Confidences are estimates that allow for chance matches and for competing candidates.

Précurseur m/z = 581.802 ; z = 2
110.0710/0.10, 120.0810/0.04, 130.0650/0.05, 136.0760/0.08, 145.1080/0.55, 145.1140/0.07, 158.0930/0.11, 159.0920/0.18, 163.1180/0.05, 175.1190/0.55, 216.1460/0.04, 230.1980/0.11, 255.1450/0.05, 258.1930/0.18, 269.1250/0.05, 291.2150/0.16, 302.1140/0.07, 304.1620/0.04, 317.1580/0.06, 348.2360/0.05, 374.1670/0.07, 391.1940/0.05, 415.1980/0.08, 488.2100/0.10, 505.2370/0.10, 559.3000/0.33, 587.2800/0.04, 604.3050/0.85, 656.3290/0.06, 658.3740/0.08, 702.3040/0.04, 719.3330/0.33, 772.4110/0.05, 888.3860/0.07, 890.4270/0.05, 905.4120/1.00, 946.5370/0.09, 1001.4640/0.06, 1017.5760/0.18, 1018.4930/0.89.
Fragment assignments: y(1) at 175.1190 | y(2) at 304.1620 | y(3) at 391.1940 | y(4) at 505.2370 | y(5) at 604.3050 | y(6) at 719.3330 | y(7) at 905.4120 | b(1) at 258.1930 | b(3) at 559.3000 | b(4) at 658.3740 | b(5) at 772.4110 | y(1)-NH3 at 158.0930 | y(3)-NH3 at 374.1670 | y(4)-NH3 at 488.2100 | y(5)-NH3 at 587.2800 | y(6)-NH3 at 702.3040 | y(7)-NH3 at 888.3860 | a(1) at 230.1980 | internal WD at 302.1140 | W immonium at 159.0920 | intact tag at 145.1080
Peptide: [+144.1021]-IWDVNSER 0.99
Molecular formula: C48[13C]3H79N14[15N]O16; Monoisotopic mass: 1161.5900 Da; Bonds covered: 7 of 7; Protein: Sperm-associated antigen 16 protein (Spag16, Q8K450); Residues whose order the peaks leave open: none

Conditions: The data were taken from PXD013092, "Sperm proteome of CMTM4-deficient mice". The analysed material came from Mus musculus. Conditions of this sample: material: sperm; itraq mix: Cmtm4 knockout and wild type. Protease: trypsin. The peptides were measured on Q Exactive.